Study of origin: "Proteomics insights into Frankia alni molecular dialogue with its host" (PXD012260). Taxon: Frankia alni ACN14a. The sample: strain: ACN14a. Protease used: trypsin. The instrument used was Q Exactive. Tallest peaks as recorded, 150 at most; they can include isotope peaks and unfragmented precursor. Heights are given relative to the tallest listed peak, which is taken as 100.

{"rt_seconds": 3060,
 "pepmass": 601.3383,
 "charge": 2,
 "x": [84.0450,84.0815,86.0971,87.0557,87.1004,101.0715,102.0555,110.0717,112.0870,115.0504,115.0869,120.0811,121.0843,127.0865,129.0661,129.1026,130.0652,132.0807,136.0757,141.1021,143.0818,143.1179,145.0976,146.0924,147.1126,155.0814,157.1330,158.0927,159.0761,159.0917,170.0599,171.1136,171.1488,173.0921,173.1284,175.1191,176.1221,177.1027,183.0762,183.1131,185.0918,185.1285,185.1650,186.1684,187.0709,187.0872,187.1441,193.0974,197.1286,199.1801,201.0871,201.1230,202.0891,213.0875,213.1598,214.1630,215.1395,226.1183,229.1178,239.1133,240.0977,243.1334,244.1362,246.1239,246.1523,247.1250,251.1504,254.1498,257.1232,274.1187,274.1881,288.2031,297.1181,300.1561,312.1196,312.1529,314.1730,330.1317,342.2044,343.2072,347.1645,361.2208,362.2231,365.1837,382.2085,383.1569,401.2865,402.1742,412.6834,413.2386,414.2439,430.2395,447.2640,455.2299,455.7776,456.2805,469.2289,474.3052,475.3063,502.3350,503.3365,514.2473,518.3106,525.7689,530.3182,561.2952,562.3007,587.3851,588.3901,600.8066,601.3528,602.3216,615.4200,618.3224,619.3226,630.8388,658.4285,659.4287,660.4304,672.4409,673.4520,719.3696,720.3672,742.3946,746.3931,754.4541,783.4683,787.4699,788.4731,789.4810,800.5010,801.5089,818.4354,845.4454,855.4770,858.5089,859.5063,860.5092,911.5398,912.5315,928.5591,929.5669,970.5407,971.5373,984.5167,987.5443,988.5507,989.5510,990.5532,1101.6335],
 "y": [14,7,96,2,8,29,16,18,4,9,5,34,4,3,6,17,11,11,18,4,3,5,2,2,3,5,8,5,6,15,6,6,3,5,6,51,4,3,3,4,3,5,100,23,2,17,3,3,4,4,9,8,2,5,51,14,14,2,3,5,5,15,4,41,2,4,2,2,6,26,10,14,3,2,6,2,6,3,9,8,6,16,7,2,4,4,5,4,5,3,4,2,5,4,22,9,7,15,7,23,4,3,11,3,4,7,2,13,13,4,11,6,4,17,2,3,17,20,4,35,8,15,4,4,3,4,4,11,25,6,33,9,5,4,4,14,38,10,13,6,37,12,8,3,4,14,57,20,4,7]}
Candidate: SWQQGITLLR, 0.99
Modifications: none
Elemental formula: C54H88N16O15
Calculated monoisotopic mass: 1200.6615 Da
Error: +0.4 ppm
Intensity explained: 32%
From protein: Transcriptional regulator (FRAAL2174, Q0RNR3)
Position in protein: 1014-1023
Observed mass: 1200.662 Da
Ion assignments:
175.1191: y1
288.2031: y2
401.2865: y3
502.3350: y4
615.4200: y5
672.4409: y6
800.5010: y7
928.5591: y8
274.1187: b2
402.1742: b3
158.0927: y1-NH3
783.4683: y7-NH3
911.5398: y8-NH3
455.7776: y8-H2O++
246.1239: a2
84.0450: imm Q-NH3
86.0971: imm L/I
101.0715: imm Q
112.0870: imm R-NH3
159.0917: imm W
87.1004: imm L/I isotope
176.1221: y1 isotope
247.1250: a2 isotope
456.2805: y8-H2O++ isotope
503.3365: y4 isotope
801.5089: y7 isotope
929.5669: y8 isotope
Likely interfering peptide: VLEAEALISVR/2 at m/z 600.35, with b2 213.1598, y2 274.1881, b3 342.2044, y3 361.2208, b4 413.2386, y4 474.3052, y5 587.3851, y6 658.4285, y7 787.4699, y8 858.5089, y9 987.5443